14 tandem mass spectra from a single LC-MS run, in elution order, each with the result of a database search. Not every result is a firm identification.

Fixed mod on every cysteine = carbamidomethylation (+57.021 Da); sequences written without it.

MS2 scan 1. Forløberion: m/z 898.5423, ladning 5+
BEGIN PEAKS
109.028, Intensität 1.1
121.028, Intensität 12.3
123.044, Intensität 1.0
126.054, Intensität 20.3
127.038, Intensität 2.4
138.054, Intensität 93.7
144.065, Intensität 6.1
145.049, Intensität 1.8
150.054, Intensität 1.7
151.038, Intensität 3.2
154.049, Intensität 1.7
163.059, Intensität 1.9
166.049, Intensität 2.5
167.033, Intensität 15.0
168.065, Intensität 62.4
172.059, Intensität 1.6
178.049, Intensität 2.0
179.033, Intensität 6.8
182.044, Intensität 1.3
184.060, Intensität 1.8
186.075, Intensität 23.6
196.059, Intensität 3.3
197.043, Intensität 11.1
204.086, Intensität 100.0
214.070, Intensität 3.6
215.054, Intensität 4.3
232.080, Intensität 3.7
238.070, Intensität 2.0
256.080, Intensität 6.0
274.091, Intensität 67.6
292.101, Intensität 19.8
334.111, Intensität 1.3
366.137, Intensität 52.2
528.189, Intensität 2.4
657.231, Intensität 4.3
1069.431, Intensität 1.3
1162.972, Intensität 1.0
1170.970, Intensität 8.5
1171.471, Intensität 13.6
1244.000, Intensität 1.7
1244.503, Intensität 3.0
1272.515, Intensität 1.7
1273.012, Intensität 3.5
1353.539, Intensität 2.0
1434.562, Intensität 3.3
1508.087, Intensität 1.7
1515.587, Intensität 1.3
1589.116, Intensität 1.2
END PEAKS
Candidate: no reliable match

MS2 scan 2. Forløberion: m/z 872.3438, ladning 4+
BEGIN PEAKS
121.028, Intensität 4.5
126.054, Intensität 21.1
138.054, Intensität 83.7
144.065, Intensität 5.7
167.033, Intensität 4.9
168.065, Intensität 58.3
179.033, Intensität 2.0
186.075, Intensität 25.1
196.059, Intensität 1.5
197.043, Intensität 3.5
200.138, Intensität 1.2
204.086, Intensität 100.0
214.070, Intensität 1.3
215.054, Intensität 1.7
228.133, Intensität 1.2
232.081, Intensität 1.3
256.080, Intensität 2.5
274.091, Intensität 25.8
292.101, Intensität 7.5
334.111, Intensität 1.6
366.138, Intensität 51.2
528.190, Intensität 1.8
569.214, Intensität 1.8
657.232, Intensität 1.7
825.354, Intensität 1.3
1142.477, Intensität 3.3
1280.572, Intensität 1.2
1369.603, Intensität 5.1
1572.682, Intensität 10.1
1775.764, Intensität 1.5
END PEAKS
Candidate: no reliable match

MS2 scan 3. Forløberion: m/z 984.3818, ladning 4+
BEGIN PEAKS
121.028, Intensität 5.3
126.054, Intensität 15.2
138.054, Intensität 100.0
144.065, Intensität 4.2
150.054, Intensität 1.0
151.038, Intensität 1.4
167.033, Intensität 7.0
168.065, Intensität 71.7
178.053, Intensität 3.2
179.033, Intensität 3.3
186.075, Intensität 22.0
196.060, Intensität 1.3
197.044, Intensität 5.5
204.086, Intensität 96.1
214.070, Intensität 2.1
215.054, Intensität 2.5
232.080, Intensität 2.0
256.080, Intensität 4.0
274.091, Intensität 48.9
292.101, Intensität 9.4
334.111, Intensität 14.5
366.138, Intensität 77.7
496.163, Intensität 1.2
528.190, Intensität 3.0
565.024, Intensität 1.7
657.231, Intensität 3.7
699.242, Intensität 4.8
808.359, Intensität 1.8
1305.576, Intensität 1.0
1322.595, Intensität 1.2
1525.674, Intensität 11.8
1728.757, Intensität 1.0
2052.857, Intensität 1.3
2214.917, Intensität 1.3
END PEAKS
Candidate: unknown

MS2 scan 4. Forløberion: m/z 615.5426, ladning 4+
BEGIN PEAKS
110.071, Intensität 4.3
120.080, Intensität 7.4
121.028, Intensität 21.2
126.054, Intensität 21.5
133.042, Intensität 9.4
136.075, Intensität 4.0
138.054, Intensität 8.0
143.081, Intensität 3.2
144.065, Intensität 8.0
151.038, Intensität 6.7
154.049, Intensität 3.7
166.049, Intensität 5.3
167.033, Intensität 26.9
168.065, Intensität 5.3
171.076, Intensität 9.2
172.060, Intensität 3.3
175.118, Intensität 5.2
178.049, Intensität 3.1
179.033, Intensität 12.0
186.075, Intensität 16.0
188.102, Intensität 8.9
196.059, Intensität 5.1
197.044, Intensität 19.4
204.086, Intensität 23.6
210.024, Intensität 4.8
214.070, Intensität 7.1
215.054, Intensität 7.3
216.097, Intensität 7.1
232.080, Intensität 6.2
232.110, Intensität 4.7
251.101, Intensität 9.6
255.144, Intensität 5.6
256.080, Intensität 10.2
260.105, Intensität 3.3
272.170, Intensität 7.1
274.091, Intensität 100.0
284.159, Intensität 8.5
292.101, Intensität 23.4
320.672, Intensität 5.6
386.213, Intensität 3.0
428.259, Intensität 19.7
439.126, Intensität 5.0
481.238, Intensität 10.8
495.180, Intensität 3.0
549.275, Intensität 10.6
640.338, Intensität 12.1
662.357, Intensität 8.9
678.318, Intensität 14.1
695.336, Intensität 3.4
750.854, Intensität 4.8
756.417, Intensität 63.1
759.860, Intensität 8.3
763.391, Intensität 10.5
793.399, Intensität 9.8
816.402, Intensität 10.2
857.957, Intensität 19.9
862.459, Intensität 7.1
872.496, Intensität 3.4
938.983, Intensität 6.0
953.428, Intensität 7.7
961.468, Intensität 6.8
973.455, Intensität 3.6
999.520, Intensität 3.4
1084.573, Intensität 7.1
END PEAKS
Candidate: no reliable match

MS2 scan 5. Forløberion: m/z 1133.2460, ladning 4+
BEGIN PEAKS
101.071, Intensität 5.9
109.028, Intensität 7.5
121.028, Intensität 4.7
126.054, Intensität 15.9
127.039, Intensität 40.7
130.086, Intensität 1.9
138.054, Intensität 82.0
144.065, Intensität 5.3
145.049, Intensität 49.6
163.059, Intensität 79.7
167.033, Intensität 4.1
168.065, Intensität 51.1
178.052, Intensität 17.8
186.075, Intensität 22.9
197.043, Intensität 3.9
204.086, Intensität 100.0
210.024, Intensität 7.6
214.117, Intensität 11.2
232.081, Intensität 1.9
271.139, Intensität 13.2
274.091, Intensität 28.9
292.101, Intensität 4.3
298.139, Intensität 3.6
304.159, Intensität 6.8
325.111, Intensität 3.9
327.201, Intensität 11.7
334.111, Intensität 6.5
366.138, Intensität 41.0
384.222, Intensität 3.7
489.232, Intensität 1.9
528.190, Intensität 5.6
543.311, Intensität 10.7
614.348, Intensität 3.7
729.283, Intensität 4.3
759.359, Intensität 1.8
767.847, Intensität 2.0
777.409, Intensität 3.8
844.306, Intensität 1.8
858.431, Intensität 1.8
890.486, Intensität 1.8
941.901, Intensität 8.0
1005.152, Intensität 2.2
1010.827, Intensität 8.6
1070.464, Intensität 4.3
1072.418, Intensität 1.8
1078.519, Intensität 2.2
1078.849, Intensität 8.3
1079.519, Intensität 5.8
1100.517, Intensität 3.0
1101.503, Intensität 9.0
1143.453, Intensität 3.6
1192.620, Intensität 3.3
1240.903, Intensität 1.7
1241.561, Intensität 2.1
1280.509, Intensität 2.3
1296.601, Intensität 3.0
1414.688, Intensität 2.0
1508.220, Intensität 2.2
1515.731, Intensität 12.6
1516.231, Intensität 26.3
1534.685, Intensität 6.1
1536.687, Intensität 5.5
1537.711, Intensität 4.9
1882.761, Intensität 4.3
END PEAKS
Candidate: VNLLAANTHNTSMHMTGSGIYAPEAVK carrying about 1703 Da of N-glycan of unsettled composition (90%)
Peak labels:
oxonium HexNAc	204.086
oxonium HexNAc fragment	138.054
oxonium HexNAc-2H2O	168.065
oxonium HexHexNAc	366.138
Y1++ 13C	1516.231
oxonium HexNAc-H2O	186.075
Y1++	1515.731
b3	327.201
b2	214.117
y5	543.311
Y1+++	1010.827
oxonium Hex2HexNAc	528.190
oxonium HexNAc fragment	144.065
y7	777.409
y6	614.348
APE internal	298.139
y12	1192.620
Y2+++	1078.519
y1-NH3	130.086
y8	890.486

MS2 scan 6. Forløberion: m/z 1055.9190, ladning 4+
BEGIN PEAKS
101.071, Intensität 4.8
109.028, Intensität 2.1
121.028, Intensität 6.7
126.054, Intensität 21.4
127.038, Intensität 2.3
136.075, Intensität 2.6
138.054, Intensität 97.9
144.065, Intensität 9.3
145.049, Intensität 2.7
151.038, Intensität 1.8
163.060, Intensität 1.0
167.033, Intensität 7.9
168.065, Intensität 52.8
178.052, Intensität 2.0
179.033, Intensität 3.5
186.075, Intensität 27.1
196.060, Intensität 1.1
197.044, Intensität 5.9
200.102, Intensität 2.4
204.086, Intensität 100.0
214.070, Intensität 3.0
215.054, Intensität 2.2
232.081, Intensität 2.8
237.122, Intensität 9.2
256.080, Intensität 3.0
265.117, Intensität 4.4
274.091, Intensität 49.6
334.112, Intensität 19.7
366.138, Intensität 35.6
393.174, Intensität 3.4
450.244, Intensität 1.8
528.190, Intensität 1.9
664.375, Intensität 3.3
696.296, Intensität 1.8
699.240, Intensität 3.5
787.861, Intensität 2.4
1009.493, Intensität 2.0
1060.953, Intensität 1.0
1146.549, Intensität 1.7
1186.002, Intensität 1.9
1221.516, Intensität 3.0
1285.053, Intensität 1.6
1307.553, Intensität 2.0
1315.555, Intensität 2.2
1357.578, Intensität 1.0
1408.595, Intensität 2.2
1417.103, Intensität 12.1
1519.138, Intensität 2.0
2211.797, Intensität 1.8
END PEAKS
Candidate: TYQASYFYCDANHTEDTIQFR carrying about 1590 Da of N-glycan of unsettled composition, taking the precursor as the M+1 isotope peak (90%)
Peak labels:
oxonium HexNAc	204.086
oxonium HexNAc fragment	138.054
oxonium HexNAc-2H2O	168.065
oxonium NeuAc-H2O	274.091
oxonium HexHexNAc	366.138
oxonium HexNAc-H2O	186.075
Y1++	1417.103
oxonium HexNAc fragment	144.065
a2	237.122
imm. Q	101.071
b2	265.117
b3	393.174
y5	664.375
imm. Y	136.075
QA internal	200.102
Y0++	1315.555
y8	1009.493
oxonium Hex2HexNAc	528.190
y3	450.244
b6-H2O	696.296
y9	1146.549

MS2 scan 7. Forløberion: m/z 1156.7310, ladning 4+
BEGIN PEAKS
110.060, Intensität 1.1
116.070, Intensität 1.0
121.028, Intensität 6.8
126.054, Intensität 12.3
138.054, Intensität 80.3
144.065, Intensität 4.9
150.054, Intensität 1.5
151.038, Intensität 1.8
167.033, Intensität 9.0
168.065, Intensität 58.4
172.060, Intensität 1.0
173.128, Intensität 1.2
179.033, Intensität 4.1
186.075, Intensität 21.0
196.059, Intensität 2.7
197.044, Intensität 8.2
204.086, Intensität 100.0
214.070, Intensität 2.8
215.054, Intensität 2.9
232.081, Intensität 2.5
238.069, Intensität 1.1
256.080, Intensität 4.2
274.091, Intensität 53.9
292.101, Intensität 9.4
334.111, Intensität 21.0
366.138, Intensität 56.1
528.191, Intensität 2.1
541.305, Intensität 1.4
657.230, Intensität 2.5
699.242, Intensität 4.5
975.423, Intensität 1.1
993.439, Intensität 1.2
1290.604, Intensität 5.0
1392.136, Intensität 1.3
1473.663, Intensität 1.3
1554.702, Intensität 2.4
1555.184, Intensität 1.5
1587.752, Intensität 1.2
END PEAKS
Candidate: unassigned

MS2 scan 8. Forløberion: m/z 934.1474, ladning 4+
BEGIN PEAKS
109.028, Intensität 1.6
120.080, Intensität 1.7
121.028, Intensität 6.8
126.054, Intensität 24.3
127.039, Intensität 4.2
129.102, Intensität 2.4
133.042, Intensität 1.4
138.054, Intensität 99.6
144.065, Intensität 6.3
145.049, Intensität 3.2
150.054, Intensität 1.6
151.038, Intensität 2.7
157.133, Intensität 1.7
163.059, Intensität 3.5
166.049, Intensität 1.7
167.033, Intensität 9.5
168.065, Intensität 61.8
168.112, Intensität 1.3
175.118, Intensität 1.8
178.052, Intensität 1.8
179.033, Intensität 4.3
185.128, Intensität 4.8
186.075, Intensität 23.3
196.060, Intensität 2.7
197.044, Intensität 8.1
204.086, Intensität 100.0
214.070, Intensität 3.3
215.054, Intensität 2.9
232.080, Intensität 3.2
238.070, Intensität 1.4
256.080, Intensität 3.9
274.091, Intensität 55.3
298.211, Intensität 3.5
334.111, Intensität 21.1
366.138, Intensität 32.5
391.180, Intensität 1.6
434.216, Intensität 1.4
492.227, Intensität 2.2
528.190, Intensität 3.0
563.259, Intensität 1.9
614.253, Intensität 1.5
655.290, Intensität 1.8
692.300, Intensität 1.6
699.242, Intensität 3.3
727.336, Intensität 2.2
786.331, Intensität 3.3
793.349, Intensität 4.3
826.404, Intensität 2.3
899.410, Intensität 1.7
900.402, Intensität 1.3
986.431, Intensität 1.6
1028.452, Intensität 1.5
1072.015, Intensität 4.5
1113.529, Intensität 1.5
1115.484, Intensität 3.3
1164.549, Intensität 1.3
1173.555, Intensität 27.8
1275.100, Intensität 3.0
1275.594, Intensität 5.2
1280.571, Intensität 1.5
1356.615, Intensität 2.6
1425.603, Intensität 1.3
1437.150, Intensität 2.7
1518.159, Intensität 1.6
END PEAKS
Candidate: IALFFCADKANVTEEQMR with an N-glycan of about 1590 Da, composition not settled, taking the precursor as the M+1 isotope peak (90%)
Peak labels:
oxonium HexNAc	204.086
oxonium HexNAc fragment	138.054
oxonium HexNAc-2H2O	168.065
oxonium NeuAc-H2O	274.091
oxonium HexHexNAc	366.138
Y1++	1173.555
oxonium HexNAc-H2O	186.075
oxonium HexNAc fragment	144.065
Y2++ 13C	1275.594
b2	185.128
Y0++	1072.015
y6	793.349
b3	298.211
oxonium Hex2HexNAc	528.190
Y2++	1275.100
Y4++	1437.150
y4	563.259
y1	175.118
a2	157.133
imm. F	120.080
y5	692.300
Y5++	1518.159
y3	434.216
imm. C(cam)	133.042

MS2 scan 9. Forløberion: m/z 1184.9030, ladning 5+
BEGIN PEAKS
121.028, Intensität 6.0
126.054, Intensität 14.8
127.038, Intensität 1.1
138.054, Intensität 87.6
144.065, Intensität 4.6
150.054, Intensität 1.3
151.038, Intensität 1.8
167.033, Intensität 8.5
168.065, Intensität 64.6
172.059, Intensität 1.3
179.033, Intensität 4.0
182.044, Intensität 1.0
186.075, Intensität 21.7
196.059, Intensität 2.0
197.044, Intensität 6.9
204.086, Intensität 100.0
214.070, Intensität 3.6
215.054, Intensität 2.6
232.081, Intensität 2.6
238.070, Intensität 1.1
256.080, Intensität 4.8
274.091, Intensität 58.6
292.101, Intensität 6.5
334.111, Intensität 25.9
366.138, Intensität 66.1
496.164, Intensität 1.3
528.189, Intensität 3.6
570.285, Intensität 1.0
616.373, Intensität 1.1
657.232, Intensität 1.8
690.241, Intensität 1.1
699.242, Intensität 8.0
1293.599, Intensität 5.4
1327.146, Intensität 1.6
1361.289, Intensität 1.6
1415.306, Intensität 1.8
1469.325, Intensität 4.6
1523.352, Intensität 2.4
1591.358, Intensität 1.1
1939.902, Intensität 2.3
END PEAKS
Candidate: unassigned

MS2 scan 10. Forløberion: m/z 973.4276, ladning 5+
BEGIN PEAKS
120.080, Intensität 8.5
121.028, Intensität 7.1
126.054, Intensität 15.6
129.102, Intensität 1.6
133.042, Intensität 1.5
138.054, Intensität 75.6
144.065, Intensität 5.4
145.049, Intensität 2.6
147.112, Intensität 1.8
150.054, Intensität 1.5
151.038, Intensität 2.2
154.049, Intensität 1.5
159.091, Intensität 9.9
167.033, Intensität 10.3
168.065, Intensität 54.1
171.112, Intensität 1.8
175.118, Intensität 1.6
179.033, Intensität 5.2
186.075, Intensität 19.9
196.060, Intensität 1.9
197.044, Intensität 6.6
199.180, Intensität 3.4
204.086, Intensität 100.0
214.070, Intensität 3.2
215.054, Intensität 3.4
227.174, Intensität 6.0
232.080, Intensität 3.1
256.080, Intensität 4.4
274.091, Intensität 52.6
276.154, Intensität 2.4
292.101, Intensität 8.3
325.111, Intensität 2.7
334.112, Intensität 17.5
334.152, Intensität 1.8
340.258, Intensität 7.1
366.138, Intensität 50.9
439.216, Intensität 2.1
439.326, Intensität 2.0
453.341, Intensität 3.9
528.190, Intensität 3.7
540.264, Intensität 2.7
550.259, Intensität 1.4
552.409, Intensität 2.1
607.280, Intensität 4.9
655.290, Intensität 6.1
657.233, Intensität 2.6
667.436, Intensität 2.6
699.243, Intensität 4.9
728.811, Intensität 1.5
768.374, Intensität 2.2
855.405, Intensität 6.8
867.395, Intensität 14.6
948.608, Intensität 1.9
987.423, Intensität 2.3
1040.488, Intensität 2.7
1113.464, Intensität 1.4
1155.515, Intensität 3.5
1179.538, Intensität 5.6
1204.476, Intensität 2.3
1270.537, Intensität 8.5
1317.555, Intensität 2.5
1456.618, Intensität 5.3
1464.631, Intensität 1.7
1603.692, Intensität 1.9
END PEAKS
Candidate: none found

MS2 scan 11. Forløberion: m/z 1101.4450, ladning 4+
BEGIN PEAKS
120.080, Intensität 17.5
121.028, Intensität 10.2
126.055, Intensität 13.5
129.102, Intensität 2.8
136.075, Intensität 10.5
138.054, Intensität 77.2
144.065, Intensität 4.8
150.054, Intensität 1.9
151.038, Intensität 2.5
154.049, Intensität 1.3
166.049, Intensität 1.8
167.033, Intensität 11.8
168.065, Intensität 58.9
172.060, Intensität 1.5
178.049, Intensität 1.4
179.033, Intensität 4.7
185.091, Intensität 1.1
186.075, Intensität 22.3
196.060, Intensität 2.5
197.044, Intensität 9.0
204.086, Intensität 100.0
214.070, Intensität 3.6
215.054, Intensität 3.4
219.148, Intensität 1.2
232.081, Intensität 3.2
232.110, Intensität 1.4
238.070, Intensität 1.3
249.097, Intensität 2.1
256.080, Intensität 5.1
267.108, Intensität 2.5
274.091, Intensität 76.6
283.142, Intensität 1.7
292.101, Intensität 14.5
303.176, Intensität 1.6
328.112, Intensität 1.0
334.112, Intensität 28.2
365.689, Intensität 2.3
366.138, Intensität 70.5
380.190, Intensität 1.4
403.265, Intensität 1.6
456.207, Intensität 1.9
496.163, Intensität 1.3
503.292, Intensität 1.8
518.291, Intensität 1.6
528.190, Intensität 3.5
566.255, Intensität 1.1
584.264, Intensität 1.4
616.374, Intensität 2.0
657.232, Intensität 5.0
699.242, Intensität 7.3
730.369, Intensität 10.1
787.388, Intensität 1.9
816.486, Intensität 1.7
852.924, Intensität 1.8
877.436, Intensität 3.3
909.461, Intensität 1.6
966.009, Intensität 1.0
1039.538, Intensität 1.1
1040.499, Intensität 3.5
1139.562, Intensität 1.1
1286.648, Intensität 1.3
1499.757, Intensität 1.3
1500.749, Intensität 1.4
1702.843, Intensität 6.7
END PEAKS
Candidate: CVYNFSILTVQR with an N-glycan of about 2902 Da, composition not settled, taking the precursor as the M+1 isotope peak (90%)
Peak labels:
oxonium HexNAc	204.086
oxonium HexNAc fragment	138.054
oxonium NeuAc-H2O	274.091
oxonium HexHexNAc	366.138
oxonium HexNAc-2H2O	168.065
oxonium HexNAc-H2O	186.075
imm. F	120.080
oxonium NeuAc	292.101
imm. Y	136.075
Y1	1702.843
oxonium HexHexNAcNeuAc	657.232
oxonium HexNAc fragment	144.065
oxonium Hex2HexNAc	528.190
y5	616.374
y4	503.292
y7	816.486
y2	303.176
a2	232.110
Y0 13C	1500.749
Y0	1499.757

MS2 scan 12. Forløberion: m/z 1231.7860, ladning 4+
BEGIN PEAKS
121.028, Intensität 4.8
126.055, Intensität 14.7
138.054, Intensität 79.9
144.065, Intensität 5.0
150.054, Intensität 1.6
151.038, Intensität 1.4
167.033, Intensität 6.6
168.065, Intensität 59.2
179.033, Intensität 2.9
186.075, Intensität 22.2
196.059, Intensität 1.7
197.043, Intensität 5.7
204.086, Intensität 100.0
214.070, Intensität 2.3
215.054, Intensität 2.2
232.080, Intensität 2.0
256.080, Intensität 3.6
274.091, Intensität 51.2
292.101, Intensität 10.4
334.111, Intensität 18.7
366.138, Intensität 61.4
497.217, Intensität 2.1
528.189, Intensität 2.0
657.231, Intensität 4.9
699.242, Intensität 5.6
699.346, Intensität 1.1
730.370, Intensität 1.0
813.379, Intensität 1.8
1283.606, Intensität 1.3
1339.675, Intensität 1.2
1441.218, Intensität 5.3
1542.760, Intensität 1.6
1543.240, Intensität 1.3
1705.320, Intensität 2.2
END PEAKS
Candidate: no confident match

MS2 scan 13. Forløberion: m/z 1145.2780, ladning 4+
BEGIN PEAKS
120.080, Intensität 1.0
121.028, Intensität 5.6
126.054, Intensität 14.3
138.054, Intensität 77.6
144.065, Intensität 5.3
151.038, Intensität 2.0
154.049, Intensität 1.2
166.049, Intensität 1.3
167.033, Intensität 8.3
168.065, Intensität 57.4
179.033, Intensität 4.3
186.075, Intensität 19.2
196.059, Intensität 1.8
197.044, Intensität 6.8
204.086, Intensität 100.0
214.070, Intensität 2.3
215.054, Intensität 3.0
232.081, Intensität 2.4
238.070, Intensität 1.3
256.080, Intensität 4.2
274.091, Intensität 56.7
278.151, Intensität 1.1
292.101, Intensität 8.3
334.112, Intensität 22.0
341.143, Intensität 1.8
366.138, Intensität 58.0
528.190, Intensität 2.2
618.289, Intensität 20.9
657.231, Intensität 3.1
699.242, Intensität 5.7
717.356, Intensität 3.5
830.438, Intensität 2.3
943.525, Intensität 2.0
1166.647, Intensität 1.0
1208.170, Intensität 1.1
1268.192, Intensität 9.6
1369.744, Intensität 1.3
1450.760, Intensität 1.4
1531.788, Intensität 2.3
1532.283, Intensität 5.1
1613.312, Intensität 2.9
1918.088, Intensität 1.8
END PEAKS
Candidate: VGQLQLSHN(HexNAc5Hex4NeuAc2)LSLVILVPQDMK (90%)
Calculated monoisotopic mass: 4577.0974 Da | Matched intensity: 82%
Peak labels:
oxonium HexNAc	204.086
oxonium HexNAc fragment	138.054
oxonium HexHexNAc	366.138
oxonium HexNAc-2H2O	168.065
oxonium NeuAc-H2O	274.091
y5	618.289
oxonium HexNAc-H2O	186.075
Y1++	1268.192
oxonium NeuAc	292.101
oxonium HexNAc fragment	144.065
Y4++ 13C	1532.283
y6	717.356
oxonium HexHexNAcNeuAc	657.231
y7	830.438
Y4++	1531.788
oxonium Hex2HexNAc	528.190
y8	943.525
PQD internal	341.143
Y3++	1450.760
y2	278.151
Y0++	1166.647

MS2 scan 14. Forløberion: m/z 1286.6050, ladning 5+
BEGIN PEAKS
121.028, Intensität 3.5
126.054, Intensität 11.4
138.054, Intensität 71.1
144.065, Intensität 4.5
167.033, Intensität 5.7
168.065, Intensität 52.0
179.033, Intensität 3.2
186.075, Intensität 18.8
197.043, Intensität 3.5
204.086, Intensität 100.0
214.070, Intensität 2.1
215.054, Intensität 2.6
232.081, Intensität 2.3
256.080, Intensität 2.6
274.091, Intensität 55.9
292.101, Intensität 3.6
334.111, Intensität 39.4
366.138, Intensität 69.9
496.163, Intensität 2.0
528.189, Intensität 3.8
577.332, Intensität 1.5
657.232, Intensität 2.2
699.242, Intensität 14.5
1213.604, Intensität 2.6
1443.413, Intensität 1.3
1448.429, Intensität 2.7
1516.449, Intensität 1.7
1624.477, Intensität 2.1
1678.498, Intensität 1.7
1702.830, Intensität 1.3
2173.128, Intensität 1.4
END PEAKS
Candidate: unknown

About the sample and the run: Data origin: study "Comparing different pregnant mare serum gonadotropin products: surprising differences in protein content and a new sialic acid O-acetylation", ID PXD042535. The sample material stems from Equus caballus. Experimental condition: material: pregnant mare serum gonadotropin product; product: company B. Proteins were proteolysed with trypsin. MS used: Q Exactive.